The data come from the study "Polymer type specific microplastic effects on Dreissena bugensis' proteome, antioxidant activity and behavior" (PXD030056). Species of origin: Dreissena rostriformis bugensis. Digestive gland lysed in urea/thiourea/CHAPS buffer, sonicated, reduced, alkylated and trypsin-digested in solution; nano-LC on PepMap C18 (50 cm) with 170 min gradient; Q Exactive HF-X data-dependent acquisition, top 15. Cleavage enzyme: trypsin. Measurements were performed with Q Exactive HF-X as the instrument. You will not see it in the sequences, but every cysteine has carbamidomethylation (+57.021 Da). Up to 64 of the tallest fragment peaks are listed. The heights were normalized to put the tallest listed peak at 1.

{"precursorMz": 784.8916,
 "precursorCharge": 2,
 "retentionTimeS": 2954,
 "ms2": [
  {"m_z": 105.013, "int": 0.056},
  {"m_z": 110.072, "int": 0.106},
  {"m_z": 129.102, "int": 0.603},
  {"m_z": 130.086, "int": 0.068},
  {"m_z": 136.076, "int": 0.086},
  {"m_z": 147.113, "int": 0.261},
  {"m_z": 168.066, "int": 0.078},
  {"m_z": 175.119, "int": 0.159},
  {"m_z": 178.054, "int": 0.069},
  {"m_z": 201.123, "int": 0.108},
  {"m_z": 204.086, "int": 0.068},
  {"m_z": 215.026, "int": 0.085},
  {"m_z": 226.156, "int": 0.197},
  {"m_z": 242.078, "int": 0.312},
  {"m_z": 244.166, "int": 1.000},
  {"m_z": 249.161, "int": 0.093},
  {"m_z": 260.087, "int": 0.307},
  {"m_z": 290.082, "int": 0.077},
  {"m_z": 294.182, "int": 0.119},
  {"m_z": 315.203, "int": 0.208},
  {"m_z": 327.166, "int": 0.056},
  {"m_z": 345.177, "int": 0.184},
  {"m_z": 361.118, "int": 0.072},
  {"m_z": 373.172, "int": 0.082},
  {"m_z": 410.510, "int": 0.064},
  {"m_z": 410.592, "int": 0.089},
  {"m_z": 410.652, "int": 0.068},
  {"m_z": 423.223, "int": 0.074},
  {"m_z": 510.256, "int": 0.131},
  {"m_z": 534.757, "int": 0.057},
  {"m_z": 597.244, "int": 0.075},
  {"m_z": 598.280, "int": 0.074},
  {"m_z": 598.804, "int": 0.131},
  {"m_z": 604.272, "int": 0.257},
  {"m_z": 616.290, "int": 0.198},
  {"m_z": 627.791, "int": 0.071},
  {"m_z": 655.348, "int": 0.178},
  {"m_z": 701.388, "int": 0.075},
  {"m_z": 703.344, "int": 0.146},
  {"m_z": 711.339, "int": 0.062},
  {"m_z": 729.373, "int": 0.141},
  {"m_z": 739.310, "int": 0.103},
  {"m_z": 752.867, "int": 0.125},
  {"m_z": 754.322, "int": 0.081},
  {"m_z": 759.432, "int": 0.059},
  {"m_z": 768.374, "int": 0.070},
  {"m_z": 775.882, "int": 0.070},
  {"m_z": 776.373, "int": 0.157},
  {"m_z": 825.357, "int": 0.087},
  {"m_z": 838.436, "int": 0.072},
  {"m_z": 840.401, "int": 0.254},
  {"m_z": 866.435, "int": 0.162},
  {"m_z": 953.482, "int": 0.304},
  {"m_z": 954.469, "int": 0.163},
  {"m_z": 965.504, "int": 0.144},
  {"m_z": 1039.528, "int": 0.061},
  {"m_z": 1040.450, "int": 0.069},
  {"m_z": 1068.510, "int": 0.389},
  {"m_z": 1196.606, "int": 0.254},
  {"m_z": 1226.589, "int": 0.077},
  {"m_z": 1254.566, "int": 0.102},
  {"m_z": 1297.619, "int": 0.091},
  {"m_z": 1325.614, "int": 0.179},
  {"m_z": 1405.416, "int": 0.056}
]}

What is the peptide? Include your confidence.
GSDIKDLHVCEAPK - 99%

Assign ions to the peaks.
110.07 is H immonium, 129.10 is y1-H2O, 130.09 is y1-NH3, 147.11 is y1, 226.16 is y2-H2O, 242.08 is b3-H2O, 244.17 is y2, 260.09 is b3, 290.08 is int CE, 315.20 is y3, 345.18 is a4, 361.12 is int CEA, 373.17 is b4, 534.76 is y9 2+, 598.28 is b6-H2O, 598.80 is y10 2+, 604.27 is y5, 616.29 is b6, 627.79 is b11 2+, 655.35 is y11 2+, 703.34 is y6, 729.37 is b7, 775.88 is p-H2O 2+, 776.37 is p-NH3 2+, 838.44 is a8, 840.40 is y7, 866.44 is b8, 953.48 is y8, 965.50 is b9, 1068.51 is y9, 1196.61 is y10, 1254.57 is b11, 1297.62 is a12, 1325.61 is b12

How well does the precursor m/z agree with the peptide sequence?
Referenced to the computed m/z of 784.8905, the error is +1.4 ppm.

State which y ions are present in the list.
y1, y2, y3, y5, y6, y7, y8, y9, y10 and y11.